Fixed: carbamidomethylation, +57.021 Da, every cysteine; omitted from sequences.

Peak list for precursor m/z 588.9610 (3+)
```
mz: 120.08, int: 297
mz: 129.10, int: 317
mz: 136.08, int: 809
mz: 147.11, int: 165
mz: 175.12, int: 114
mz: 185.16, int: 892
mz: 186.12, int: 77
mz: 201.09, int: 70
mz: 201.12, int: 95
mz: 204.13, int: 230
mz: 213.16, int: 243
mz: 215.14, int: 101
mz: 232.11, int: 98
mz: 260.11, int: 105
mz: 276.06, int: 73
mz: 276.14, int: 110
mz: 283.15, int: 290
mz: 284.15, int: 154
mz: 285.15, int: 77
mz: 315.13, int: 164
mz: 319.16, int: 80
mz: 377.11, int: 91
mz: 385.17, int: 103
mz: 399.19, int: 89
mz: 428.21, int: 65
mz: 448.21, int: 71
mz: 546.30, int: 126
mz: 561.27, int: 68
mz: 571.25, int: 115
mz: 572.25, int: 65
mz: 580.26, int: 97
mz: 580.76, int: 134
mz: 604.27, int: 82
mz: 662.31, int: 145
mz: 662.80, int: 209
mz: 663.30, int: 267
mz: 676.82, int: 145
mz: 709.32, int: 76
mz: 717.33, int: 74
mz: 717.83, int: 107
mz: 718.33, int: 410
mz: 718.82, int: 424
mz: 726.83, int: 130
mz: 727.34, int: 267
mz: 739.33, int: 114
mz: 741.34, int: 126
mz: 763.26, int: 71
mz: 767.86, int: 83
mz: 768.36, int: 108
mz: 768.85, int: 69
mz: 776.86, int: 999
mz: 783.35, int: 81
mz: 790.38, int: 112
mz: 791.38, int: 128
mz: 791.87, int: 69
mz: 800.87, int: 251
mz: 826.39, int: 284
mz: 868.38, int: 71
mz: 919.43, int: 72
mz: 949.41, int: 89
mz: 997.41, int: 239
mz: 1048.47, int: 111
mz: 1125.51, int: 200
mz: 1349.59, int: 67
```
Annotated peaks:
129.10,y1-H2O
136.08,imm. Y
147.11,y1
185.16,a2
186.12,y2-H2O
201.09,internal AE
204.13,y2
213.16,b2
315.13,internal AEN
319.16,y3
428.21,internal AENL
448.21,y4
676.82,y11++
739.33,y6
741.34,y12++
767.86,y13-H2O++
768.36,y13-H2O++ M+1
776.86,y13++
826.39,y14++
868.38,y7
997.41,y8
1125.51,y9
Putative peptide: LVAENLKEEYQEDGK
Confidence in the match: near certain, 99%
Mods: none
Elemental formula: C76H121N19O29
Calculated mass: 1763.8578 Da
Error: +1.9 ppm
Share of listed intensity explained: 49%
Backbone bonds with an ion: 12 of 14
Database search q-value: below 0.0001
From protein: Anoctamin-10 (Ano10, Q8BH79)

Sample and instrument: Origin (species): Mus musculus. Cleavage enzyme: trypsin. Fragment spectra were generated by HCD and measured on Orbitrap Exploris 480.